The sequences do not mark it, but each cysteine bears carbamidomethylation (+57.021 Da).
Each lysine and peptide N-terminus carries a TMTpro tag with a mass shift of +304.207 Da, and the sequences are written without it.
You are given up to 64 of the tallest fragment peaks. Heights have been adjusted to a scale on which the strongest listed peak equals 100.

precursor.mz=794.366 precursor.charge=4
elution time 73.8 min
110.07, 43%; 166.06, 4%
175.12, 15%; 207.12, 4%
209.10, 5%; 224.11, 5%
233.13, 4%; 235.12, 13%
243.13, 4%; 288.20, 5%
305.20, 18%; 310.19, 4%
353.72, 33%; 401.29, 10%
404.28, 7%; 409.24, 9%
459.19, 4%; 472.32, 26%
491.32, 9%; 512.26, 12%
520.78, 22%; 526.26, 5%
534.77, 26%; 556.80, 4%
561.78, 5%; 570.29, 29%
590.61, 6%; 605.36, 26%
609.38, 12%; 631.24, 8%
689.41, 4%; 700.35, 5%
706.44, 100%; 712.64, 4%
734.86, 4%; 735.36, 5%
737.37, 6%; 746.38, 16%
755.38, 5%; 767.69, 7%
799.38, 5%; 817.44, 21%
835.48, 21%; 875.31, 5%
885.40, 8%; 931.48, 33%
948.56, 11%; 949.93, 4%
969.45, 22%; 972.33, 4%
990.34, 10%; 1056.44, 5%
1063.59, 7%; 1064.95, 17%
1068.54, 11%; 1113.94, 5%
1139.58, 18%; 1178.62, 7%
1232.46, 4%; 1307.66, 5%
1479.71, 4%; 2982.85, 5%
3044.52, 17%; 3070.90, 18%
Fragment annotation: y6 (706.44) | immonium H (110.07) | y6^2 (353.72) | b6 (931.48) | b8^2 (570.29) | y4 (472.32) | b7^2 (534.77) | b3 (605.36) | y17-H3PO4^2 (969.45) | y7 (835.48) | b5 (817.44) | b8 (1139.58) | y5^2 (305.20) | b17-H3PO4^2 (1064.95) | y1 (175.12) | int(PH) (235.12) | y5 (609.38) | b7 (1068.54) | y8 (948.56) | y3 (401.29) | b2 (491.32) | y7-H2O^2 (409.24) | b14-H3PO4^2 (885.40) | y9 (1063.59) | b1 (404.28) | y10 (1178.62) | b16^2 (1056.44) | b17^2 (1113.94) | b12-H3PO4^2 (799.38) | b7-NH3^2 (526.26) | b10^2 (700.35) | b8-NH3^2 (561.78) | b11-H3PO4^2+i (735.36) | y11 (1307.66) | int(HA) (209.10) | y2 (288.20) | y13 (1479.71) | y6-NH3 (689.41) | int(PH-CO) (207.12) | b11-H3PO4^2 (734.86) | int(LE) (243.13) | b15-H3PO4^2 (949.93)
Candidate: VSNPDNHAPYS[Phospho]EGDEDDLEPHAIIR
Est. probability: 99%
Mods: phosphorylation on S11
Calculated mass: 3173.4264 Da
Bond coverage: 20 of 24
Precursor neutral mass: 3173.435 Da
Order taken from the database: P4-D5, P9-Y10, S11-E12, G13-D14

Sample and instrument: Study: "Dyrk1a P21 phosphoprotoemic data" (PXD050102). The sample comes from Mus musculus. The sample: material: whole brain; time: postnatal day 21; extract: phosphopeptide immunoaffinity enrichment. enzyme=trypsin. The spectra come from Orbitrap Fusion, and fragmentation was by HCD.